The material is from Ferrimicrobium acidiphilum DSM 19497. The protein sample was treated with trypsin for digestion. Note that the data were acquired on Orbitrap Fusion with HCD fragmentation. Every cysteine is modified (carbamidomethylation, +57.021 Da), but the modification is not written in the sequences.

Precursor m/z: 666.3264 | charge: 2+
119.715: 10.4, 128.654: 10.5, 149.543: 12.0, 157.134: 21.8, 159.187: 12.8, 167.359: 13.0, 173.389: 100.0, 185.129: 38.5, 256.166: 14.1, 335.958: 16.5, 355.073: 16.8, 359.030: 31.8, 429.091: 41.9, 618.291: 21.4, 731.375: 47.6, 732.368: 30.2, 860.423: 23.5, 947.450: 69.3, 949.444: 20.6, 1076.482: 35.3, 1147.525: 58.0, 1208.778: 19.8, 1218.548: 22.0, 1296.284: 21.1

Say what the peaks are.
* 947.450 = y8
* 1147.525 = y10
* 731.375 = y6
* 185.129 = b2
* 1076.482 = y9
* 860.423 = y7
* 1218.548 = y11
* 157.134 = a2
* 618.291 = y5
* 256.166 = b3

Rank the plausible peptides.
LAAESELEEGRQ - secure, 99%

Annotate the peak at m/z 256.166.
m/z 256.166 is identified as b3, representing the first 3 residues (LAA), charge 1+.

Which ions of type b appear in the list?
b2 and b3.